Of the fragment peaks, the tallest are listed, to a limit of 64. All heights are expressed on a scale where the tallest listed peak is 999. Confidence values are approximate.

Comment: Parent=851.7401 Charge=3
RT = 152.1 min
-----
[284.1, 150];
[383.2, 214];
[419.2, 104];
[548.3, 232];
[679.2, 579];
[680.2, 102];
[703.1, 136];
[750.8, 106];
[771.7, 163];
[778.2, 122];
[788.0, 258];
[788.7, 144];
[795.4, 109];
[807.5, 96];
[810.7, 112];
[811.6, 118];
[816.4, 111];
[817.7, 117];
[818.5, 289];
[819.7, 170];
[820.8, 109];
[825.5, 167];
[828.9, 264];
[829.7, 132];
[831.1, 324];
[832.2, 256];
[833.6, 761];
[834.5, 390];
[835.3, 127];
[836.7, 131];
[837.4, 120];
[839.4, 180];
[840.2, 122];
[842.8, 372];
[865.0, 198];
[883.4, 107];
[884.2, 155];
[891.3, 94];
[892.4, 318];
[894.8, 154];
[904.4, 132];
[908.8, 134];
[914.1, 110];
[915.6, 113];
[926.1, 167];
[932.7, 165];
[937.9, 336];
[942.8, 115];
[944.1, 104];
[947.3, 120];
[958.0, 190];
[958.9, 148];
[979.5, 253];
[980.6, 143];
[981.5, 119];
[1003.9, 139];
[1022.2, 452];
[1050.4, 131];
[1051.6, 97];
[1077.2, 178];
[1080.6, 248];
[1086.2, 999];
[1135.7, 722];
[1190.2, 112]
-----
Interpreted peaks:
m/z 419.2: y3 +DER
m/z 548.3: y4 +E
m/z 679.2: y5 +M
m/z 892.4: y7 +NV
m/z 979.5: y8 +S
m/z 1050.4: y9 +A
m/z 958.0: y16(2+)
m/z 1022.2: y17(2+) +Q
m/z 1086.2: y18(2+) +Q
m/z 1135.7: y19(2+) +V
m/z 284.1: b3 +(+42.01)-AAV
m/z 383.2: b4 +V
m/z 1080.6: b10
m/z 788.0: b14(2+)
m/z 831.1: b15(2+) +S
m/z 937.9: b17(2+) +NV
m/z 1190.2: b21(2+)
m/z 680.2: y5 isotope
m/z 980.6: y8 isotope
m/z 1051.6: y9 isotope
Sequence: (+42.01)-AAVVQQNDLVFEFASNVMEDER
Estimated confidence: 99%
Modified residues: acetylation on the N-terminus
Share of listed intensity explained: 45%
Bond coverage: 12 of 21
Protein match: ETS-related transcription factor Elf-1 (ELF1, P32519)
Protein positions: 2-23
Measured neutral mass: 2552.198 Da
Residues the ladder does not order: A1-V3, N7-V10, F11-F13, N16-V17, D20-E21

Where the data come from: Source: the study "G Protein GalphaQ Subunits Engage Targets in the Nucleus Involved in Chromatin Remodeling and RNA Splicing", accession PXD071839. Organism: Homo sapiens. Sample details: strain: HEK293A; material: cells; extract: streptavidin pulldown of biotinylated proteins; multiplexed conditions: Galphaq(Q209L)-TurboID, Galphaq(wild type)-TurboID, TurboID-CaaX control. Cleaved with trypsin. MS/MS on Orbitrap Fusion, fragmentation by CID. Fragments were measured at unit resolution, so match them within 0.5 m/z.